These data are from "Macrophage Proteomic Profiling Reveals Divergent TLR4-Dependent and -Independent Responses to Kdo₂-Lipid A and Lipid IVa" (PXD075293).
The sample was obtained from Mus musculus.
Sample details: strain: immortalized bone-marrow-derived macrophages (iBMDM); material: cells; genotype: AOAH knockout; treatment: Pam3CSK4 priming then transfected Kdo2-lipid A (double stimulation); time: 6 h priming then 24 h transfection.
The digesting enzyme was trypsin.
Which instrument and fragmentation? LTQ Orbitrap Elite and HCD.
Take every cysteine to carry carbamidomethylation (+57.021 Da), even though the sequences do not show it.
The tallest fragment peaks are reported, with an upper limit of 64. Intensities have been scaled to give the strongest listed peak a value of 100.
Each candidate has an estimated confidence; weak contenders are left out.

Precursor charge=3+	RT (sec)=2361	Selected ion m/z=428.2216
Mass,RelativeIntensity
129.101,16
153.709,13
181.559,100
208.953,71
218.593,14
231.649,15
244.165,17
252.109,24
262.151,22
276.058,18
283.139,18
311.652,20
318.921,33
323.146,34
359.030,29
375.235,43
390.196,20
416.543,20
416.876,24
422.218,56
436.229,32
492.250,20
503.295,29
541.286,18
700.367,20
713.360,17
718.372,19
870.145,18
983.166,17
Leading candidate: HNAIEGGTQLSR - 99%
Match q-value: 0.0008
Species: Mus musculus
Observed mass: 1281.643 Da
Order not fixed by the main ion series: H1-N2, G7-T8, S11-R12
Matched peaks:
262.151: y2
375.235: y3
503.295: y4
252.109: b2
323.146: b3
436.229: b4
283.139: b5++
311.652: b6++
700.367: y7-H2O
422.218: precursor-H2O+++